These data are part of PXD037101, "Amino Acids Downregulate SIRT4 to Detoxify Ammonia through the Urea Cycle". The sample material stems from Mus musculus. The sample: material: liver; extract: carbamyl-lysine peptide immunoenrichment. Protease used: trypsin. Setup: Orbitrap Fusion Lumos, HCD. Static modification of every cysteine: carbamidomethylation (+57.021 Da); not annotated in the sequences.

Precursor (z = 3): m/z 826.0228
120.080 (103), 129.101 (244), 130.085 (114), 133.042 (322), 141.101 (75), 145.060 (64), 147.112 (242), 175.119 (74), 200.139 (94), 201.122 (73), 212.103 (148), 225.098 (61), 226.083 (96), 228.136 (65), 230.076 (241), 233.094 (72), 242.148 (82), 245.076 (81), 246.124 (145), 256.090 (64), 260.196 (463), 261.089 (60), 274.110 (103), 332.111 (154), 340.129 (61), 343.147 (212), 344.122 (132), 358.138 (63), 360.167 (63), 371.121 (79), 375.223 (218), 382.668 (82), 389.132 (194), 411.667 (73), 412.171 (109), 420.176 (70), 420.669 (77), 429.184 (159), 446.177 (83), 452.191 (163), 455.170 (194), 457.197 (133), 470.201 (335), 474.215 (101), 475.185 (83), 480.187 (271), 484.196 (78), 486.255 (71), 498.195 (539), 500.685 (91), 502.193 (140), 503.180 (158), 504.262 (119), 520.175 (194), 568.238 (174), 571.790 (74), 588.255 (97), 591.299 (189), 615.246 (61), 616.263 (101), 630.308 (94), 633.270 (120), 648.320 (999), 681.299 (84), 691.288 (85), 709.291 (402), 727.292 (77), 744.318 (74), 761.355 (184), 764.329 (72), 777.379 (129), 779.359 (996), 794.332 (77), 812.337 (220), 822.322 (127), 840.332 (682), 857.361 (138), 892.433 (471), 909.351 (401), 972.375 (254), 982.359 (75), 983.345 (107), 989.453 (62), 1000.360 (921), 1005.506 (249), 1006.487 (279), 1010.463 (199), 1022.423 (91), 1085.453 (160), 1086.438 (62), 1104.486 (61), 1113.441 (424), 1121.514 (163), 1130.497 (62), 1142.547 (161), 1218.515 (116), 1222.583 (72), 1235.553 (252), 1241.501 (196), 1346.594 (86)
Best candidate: DGTSHPNMCLQNDNLMGSEDLK [99%]
Mods: only the fixed ones
Precursor error: +0.0 ppm
Explained intensity: 67%
Bonds covered: 16 of 21
Protein match: Pyrethroid hydrolase Ces2e (Ces2e, Q8BK48)
Residues: 87-108
Species: Mus musculus
Measured neutral mass: 2475.047 Da
Stretches of unproven order: D1-H5, P6-N7
Ions assigned: 147.11 [y1 +K]; 260.20 [y2 +L]; 375.22 [y3 +D]; 504.26 [y4 +E]; 591.30 [y5 +S]; 648.32 [y6 +G]; 779.36 [y7 +M]; 892.43 [y8 +L]; 1006.49 [y9 +N]; 1121.51 [y10 +D]; 1235.55 [y11 +N]; 498.20 [b5]; 709.29 [b7 +PN]; 840.33 [b8 +M]; 420.67 [b8++]; 1000.36 [b9 +C]; 500.69 [b9++]; 1113.44 [b10 +L]; 1241.50 [b11 +Q]; 129.10 [y1-H2O]; 130.09 [y1-NH3]; 486.26 [y4-H2O]; 630.31 [y6-H2O]; 761.36 [y7-H2O]; 989.45 [y9-NH3]; 1104.49 [y10-NH3]; 1346.59 [y12-NH3]; 256.09 [b3-H2O]; 480.19 [b5-H2O]; 822.32 [b8-H2O]; 411.67 [b8-H2O++]; 982.36 [b9-H2O]; 983.35 [b9-NH3]; 145.06 [a2]; 470.20 [a5]; 681.30 [a7]; 812.34 [a8]; 1085.45 [a10]; 200.14 [internal-NL-CO]; 212.10 [internal-PN]; 225.10 [internal-SH]; 228.14 [internal-NL]; 230.08 [internal-ND]; 242.15 [internal-LQ]; 245.08 [internal-ED]; 332.11 [internal-SED]; 344.12 [internal-NDN]; 358.14 [internal-QND]; 389.13 [internal-GSED]; 744.32 [internal-PNMCLQ]; 133.04 [Imm-C(cam)]